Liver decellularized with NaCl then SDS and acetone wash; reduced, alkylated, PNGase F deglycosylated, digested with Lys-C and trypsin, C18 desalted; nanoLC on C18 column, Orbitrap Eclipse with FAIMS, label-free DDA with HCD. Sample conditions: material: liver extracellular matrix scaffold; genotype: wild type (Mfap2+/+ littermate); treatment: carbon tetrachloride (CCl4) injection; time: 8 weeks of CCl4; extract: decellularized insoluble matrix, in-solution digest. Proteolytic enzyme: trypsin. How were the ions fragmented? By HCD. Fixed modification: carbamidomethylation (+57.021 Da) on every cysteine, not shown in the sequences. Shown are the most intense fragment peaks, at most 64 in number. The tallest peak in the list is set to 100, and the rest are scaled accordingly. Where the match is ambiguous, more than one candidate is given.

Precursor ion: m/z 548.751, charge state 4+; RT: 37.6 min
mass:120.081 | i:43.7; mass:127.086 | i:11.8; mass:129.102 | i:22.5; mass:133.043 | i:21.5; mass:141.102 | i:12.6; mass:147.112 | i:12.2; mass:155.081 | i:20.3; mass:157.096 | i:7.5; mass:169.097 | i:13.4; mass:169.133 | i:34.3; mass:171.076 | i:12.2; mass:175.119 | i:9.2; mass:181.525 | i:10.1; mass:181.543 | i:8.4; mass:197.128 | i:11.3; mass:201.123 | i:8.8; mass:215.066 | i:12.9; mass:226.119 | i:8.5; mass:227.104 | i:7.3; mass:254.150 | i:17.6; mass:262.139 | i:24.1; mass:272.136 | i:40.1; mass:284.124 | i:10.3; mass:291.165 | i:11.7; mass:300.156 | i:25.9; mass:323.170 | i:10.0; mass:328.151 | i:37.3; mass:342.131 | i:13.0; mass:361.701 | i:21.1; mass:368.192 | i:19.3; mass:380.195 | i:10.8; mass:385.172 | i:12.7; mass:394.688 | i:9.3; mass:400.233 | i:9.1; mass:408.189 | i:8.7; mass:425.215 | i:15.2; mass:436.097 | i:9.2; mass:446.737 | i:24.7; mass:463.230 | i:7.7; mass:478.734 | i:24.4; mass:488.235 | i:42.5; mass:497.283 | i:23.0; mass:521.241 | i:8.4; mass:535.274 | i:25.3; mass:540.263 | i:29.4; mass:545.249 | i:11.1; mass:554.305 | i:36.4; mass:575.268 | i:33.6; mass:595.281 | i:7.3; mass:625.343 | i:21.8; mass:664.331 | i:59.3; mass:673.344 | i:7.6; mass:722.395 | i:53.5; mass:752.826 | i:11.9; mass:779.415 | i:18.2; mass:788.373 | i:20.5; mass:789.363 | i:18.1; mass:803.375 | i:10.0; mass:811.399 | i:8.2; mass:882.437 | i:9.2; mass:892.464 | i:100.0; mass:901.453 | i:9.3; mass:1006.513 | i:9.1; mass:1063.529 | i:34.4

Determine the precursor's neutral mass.
2190.975 Da [(m/z − 1.00728) × 4].

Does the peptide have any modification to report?
Affirmative: deamidation on N2.

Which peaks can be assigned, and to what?
y(1)-H2O at 129.10, imm C(cam) at 133.04, y(1) at 147.11, y(2) at 262.14, b(2) at 272.14, internal-DPA at 284.12, internal-PED at 342.13, b(6)(2+) at 394.69, internal-CCD at 436.10, b(8)(2+) at 478.73, y(4) at 488.24, b(9)(2+) at 535.27, b(4) at 545.25, y(5) at 575.27, b(5) at 673.34, b(12)(2+) at 752.83, b(6) at 788.37, y(7) at 803.38

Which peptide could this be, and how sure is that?
- RN[Deamidated]SWKDPALCCDLSPEDK | firm

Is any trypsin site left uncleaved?
After R1 and K5; 2 in total.

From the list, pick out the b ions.
b2, b4, b5, b6, b8, b9 and b12.